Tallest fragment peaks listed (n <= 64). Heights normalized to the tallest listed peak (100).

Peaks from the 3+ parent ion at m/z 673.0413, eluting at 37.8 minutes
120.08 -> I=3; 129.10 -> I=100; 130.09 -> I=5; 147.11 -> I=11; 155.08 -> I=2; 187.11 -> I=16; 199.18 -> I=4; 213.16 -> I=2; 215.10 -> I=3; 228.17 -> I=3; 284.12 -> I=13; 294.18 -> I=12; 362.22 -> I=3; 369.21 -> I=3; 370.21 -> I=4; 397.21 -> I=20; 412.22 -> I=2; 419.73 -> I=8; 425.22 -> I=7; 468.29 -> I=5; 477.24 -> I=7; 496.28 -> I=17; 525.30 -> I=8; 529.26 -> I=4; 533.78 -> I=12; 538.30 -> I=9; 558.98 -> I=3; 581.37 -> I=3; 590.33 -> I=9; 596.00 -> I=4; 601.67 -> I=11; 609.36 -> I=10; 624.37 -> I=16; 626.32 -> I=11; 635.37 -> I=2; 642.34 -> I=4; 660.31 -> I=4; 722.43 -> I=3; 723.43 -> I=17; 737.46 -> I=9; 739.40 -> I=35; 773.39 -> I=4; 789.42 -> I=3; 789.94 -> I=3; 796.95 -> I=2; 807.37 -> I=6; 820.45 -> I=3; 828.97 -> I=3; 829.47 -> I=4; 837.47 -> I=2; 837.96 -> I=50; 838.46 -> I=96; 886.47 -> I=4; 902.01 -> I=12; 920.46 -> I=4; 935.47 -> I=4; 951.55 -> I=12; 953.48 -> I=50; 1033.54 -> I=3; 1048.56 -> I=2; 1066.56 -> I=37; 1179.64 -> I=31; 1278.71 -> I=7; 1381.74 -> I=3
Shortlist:
1. DVKPGELVLLDDGKLMFK - very high
Chemical formula: C92H153N21O27S; Calculated mass: 2016.0965 Da; Precursor mass error: +2.7 ppm; Matched intensity: 81%; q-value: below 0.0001; From protein: Pyruvate kinase (Celly_1256, F0RGQ5); Stretches of unproven order: D1-V2, P4-E6, G13-K14
Annotation:
120.08	immonium F
129.10	y1-H2O
130.09	y1-NH3
147.11	y1
155.08	int(PG)
187.11	a2
213.16	int(LV)
215.10	b2
228.17	int(VK)
284.12	int(PGE)
294.18	y2
362.22	y6^2+
370.21	b7^2+
397.21	int(PGEL)
412.22	int(KPGE)
425.22	y3
477.24	y8^2+
496.28	int(PGELV)
533.78	y9^2+
538.30	y4
558.98	y15^3+
601.67	y16^3+
609.36	int(PGELVL)
626.32	b6
723.43	y6
739.40	b7
796.95	b15^2+
820.45	b8-H2O
828.97	y15-H2O^2+
829.47	y15-H2O^2+ 13C
837.96	y15^2+
838.46	b8
902.01	y16^2+
935.47	y8-H2O
951.55	b9
953.48	y8
1048.56	y9-H2O
1066.56	y9
1278.71	y11

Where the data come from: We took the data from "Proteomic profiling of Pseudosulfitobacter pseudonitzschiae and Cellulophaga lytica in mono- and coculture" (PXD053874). Organisms in this study: Cellulophaga lytica and Pseudosulfitobacter pseudonitzschiae. Experimental condition: material: cells from agar colonies; medium: RMAR agar (1.2% agar). The protease here was trypsin. Mass spectrometer: Orbitrap Exploris 480. Fragmentation method: HCD.